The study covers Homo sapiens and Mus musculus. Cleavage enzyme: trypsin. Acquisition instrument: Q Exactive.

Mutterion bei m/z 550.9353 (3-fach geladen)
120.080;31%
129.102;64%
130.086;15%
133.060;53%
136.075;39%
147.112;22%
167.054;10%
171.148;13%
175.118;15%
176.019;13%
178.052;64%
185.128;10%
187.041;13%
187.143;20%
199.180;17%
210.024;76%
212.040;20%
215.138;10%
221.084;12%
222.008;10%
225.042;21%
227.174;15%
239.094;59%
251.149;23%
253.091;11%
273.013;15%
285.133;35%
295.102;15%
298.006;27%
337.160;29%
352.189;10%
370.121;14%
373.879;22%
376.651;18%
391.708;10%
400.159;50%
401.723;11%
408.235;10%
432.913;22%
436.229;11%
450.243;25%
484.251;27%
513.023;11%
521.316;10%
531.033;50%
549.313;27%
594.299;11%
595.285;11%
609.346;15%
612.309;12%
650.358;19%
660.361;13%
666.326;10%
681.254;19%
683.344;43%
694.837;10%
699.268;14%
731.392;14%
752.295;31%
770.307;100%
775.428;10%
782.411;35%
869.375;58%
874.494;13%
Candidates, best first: {"FHDPDSAVVAQHLTN": "almost certain"}
Modified residues: none
Formula: C72H107N21O24
Matched intensity: 40%
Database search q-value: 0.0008
Specificity: one end was not made by the enzyme
Residues whose order the peaks leave open: F1-H2, P4-S6, H12-T14
Fragment matches: b7+ (770.307), b8+ (869.375), y1+ (133.060), b3+ (400.159), y6+ (683.344), y7+ (782.411), b2+ (285.133), b7-H2O+ (752.295), imm F (120.080), int AQH (337.160), y4+ (484.251), int AQHL (450.243), b6-H2O+ (681.254), b7-H2O++ (376.651), b6+ (699.268), y5+ (612.309), int VAQH (436.229), y5-H2O+ (594.299), y5-NH3+ (595.285), y7++ (391.708)